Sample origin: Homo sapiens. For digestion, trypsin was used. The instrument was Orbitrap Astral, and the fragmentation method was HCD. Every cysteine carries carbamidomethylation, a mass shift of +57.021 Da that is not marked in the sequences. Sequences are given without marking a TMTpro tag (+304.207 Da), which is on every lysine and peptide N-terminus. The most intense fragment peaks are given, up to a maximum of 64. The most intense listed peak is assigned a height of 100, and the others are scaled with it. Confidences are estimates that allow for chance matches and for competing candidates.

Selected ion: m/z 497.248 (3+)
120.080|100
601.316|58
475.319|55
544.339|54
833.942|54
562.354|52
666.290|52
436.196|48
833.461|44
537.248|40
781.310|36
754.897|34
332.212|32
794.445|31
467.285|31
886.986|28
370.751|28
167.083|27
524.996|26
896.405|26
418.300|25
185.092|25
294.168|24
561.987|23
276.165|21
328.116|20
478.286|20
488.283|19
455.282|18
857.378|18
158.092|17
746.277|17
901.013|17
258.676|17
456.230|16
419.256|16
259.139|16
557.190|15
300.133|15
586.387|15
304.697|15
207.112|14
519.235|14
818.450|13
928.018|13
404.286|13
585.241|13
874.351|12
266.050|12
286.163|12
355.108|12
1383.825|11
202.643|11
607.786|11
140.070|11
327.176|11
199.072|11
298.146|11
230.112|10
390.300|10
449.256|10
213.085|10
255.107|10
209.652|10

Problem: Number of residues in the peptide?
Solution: The peptide has 10 residues.

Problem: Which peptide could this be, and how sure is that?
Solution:
  IGSFDETCTR (0.99)

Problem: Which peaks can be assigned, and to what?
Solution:
  120.080 imm F
  158.092 y1-NH3
  259.139 y2-NH3
  276.165 y2
  390.300 a1
  418.300 b1
  436.196 y3
  475.319 b2
  519.235 y4-H2O
  537.248 y4
  544.339 b3-H2O
  562.354 b3
  666.290 y5
  781.310 y6